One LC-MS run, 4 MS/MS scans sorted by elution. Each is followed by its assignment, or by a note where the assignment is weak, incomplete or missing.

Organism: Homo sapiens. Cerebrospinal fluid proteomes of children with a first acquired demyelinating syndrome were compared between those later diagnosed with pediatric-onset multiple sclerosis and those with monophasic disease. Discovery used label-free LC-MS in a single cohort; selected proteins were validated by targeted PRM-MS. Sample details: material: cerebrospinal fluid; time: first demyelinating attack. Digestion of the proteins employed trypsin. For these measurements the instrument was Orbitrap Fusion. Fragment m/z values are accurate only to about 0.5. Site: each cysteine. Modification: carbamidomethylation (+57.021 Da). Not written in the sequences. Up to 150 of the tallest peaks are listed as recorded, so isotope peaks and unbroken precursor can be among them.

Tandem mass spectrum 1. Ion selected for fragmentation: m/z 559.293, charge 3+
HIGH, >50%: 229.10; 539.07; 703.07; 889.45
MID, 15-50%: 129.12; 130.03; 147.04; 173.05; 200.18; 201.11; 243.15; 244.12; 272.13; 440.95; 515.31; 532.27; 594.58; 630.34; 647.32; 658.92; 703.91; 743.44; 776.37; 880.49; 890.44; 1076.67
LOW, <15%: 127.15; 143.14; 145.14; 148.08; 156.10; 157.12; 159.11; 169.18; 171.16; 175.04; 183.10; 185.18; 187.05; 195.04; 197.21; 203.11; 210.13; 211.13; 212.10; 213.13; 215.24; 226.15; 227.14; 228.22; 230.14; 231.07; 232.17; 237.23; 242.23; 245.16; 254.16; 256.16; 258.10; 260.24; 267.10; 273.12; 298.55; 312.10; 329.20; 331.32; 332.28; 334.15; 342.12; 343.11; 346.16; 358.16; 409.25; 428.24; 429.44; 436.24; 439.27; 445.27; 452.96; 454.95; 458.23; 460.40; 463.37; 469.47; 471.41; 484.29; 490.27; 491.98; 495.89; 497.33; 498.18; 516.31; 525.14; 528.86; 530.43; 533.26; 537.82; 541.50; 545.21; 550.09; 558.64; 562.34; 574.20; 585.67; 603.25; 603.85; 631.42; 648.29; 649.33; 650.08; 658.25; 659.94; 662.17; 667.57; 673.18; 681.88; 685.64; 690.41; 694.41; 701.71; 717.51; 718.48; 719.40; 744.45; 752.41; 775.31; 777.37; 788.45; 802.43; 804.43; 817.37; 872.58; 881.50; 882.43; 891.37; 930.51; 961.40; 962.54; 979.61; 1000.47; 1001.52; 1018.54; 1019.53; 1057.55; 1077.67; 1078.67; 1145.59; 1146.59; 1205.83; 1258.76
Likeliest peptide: unknown

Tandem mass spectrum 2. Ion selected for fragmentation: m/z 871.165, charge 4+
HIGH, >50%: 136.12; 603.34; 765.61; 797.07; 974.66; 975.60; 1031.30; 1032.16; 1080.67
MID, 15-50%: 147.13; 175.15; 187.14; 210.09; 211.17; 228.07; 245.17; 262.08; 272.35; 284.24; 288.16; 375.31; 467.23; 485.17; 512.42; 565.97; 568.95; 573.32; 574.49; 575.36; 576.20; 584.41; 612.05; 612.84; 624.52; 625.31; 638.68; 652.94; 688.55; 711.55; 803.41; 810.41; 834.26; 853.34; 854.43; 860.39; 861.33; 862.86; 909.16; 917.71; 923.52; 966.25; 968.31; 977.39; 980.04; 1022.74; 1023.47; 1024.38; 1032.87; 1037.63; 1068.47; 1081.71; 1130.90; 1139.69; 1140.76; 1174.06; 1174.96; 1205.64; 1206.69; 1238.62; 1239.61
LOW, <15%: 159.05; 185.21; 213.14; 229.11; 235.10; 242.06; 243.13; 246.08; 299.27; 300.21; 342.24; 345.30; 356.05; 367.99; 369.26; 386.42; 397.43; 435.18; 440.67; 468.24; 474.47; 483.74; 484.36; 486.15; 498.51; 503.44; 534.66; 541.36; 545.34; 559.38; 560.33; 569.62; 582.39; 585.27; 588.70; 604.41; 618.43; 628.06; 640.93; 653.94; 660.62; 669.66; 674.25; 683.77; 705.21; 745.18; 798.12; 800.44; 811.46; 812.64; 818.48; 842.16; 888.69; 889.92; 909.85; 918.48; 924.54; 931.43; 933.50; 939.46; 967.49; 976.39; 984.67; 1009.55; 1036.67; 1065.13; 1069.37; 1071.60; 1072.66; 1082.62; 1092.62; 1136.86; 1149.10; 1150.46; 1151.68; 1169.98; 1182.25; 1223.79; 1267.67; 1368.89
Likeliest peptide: no peptide assigned

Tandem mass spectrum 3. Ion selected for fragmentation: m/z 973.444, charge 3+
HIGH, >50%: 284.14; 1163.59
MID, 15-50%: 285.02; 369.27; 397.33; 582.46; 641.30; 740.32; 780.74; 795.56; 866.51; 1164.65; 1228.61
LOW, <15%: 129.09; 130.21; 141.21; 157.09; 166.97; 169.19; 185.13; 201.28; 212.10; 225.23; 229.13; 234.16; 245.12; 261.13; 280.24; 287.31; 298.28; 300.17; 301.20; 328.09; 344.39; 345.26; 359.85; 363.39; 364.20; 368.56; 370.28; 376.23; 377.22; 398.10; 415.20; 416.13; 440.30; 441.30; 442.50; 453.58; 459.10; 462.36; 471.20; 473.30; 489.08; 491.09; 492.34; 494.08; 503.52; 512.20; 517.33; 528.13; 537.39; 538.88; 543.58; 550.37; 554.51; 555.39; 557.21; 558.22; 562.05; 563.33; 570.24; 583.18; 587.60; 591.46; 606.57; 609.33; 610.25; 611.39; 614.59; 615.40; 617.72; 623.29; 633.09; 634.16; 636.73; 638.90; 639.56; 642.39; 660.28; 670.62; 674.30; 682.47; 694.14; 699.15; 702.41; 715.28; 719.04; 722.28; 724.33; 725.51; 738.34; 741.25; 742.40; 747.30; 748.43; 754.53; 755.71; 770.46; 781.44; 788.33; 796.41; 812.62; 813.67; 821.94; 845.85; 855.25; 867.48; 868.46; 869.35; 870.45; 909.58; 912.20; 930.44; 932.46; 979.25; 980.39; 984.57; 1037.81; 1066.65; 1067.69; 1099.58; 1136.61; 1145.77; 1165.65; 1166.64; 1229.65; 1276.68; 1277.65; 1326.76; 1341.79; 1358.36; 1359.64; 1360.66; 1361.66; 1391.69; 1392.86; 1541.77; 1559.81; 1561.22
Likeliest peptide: ISPLHSSDFCPTNCHVNVMEVSYPK
Chance of being right: 35%
Peaks accounted for:
m/z 298.28: b3
m/z 984.57: b9
m/z 1066.65: y9
m/z 1067.69: y9 isotope
m/z 1163.59: b20^2
m/z 1359.64: y23^2

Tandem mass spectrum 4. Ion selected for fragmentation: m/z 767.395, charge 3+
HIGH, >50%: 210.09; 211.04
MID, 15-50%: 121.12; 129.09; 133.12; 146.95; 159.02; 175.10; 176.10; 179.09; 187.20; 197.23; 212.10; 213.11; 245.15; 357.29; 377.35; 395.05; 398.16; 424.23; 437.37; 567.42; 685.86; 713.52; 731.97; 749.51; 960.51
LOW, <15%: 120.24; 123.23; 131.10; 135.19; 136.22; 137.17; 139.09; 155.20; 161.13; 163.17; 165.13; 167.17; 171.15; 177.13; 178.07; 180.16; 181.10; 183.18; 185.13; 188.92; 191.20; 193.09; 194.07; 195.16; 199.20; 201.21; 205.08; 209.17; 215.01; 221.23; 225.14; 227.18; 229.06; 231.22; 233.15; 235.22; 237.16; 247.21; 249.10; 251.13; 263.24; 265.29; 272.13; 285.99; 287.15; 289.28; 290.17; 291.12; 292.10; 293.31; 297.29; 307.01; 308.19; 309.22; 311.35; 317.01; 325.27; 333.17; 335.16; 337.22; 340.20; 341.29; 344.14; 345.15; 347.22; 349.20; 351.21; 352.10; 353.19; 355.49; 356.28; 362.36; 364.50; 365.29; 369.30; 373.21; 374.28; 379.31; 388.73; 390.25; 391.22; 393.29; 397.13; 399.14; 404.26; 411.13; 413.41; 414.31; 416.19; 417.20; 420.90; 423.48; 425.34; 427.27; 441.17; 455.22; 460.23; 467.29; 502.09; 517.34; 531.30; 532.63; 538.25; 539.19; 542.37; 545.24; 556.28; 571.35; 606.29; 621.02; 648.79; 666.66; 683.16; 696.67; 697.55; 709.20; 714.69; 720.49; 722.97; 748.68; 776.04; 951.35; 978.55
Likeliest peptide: KDLPLM(ox)PPPPDSCSM(ox)KLTIK
Chance of being right: 98%
Intensity explained: 7%
Peaks accounted for:
m/z 179.09: b3^2
m/z 340.20: b3-17
m/z 357.29: b3
m/z 567.42: b5
m/z 749.51: y6